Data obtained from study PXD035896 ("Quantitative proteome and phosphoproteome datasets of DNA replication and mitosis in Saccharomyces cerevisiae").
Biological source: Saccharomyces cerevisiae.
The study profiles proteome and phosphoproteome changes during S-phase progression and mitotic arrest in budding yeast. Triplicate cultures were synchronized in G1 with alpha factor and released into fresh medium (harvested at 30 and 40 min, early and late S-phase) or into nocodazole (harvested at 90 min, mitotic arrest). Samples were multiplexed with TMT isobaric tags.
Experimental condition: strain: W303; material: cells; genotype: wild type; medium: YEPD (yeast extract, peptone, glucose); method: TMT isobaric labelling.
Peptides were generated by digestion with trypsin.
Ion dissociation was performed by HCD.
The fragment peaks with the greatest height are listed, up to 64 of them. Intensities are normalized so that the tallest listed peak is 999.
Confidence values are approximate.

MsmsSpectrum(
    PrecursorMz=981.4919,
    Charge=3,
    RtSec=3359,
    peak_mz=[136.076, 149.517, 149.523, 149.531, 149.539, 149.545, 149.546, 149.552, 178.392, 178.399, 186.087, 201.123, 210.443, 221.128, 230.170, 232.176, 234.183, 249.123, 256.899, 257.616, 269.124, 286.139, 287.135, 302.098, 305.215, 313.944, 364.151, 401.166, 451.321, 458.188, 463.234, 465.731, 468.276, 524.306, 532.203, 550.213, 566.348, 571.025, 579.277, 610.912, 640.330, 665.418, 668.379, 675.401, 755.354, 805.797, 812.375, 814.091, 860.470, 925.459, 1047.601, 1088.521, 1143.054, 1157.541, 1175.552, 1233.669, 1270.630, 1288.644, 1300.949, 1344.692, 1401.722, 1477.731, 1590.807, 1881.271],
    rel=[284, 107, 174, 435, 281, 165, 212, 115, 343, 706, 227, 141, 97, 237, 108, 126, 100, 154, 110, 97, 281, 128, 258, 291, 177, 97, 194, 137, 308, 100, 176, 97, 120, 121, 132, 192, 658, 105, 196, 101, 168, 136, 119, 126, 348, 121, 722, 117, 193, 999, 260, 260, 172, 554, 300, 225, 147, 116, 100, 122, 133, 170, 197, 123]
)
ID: [TMTpro]-YGDDGIYSIIDEGEGIM[Oxidation]EVDK[TMTpro] - 99%
Precursor error: +4.7 ppm
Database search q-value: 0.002
Species: Saccharomyces cerevisiae
Explained peaks: 451.321 y1, 566.348 y2, 665.418 y3, 468.276 b1, 640.330 b3, 755.354 b4, 812.375 b5, 925.459 b6, 1088.521 b7, 1175.552 b8, 1288.644 b9, 1401.722 b10, 1047.601 y7-CH4SO, 1233.669 y9-CH4SO, 1477.731 y11-CH4SO, 1143.054 y18-H2O++, 1157.541 b8-H2O, 1270.630 b9-H2O, 286.139 int DGI, 302.098 int DEG, 401.166 int DDGI, 136.076 immonium Y, 305.215 whole tag